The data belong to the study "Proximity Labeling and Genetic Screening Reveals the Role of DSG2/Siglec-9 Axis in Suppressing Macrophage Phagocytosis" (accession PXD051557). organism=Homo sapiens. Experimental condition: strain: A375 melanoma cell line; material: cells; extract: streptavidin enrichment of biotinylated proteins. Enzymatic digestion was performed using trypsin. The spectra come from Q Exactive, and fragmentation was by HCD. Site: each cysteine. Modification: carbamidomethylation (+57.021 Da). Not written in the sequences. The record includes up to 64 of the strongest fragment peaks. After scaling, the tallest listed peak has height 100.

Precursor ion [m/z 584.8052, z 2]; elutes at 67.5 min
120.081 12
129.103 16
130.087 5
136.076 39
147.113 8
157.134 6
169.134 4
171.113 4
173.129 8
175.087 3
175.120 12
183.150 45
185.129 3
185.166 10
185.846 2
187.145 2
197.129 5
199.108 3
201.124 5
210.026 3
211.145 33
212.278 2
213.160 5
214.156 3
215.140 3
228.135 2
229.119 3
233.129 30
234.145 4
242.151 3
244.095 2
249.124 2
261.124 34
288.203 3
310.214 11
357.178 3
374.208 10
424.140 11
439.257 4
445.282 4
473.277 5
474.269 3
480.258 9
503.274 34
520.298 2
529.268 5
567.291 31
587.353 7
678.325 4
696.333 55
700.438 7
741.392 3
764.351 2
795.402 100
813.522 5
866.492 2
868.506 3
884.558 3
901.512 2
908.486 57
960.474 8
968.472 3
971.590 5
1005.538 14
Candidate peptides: none found
Neutral mass: 1167.596 Da